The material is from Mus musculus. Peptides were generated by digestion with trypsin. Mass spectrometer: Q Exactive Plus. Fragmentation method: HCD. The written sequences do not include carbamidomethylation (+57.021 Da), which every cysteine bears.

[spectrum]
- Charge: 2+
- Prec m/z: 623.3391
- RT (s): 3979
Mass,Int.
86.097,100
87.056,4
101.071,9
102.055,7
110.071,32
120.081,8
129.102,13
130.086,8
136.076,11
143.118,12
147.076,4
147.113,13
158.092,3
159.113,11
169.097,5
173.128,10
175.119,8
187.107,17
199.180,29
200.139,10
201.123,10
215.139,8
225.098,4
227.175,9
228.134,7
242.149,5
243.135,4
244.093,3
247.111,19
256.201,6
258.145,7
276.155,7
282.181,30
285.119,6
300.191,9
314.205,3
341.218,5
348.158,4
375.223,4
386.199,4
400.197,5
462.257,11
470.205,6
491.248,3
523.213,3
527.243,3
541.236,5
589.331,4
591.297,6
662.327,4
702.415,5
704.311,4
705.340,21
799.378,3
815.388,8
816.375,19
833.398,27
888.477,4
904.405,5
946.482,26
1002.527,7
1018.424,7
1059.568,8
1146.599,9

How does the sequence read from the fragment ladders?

From precursor m/z 623.3391 and charge 2+, the neutral mass comes to 1244.664 Da.

Start at 19.018 (water plus a proton) and follow the y series from the C-terminus:
y1 147.113: +128.095 = K
y2 276.155: +129.042 = E
y3 375.223: +99.068 = V
y4 462.257: +87.034 = S
y5 591.297: +129.040 = E
y6 705.340: +114.043 = N
y7 833.398: +128.058 = Q
y8 946.482: +113.084 = L/I
y9 1059.568: +113.086 = L/I
y10 1146.599: +87.031 = S
From: last y ion; to: whole peptide (MH+); difference: 99.07 = V

b fragments, read from the N-terminus, starting with one proton (1.007):
b2 187.107: +186.100 = possibly S + V (order not shown)
b3 300.191: +113.084 = L/I

With a calculated mass of 1244.661 Da, VSLLQNESVEK is the matched peptide. The ladders do not distinguish L from I.

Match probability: 99%
Annotation: 147.113 is y1 | 276.155 is y2 | 375.223 is y3 | 462.257 is y4 | 591.297 is y5 | 705.340 is y6 | 833.398 is y7 | 946.482 is y8 | 1059.568 is y9 | 1146.599 is y10 | 187.107 is b2 | 300.191 is b3 | 129.102 is y1-H2O | 130.086 is y1-NH3 | 258.145 is y2-H2O | 815.388 is y7-H2O | 816.375 is y7-NH3 | 169.097 is b2-H2O | 282.181 is b3-H2O | 159.113 is a2 | 173.128 is int(SL-CO) | 199.180 is int(LL-CO) | 201.123 is int(SL) | 227.175 is int(LL) | 242.149 is int(LQ) | 244.093 is int(NE) | 314.205 is int(SLL) | 86.097 is imm. L/I | 87.056 is imm. N | 101.071 is imm. Q | 102.055 is imm. E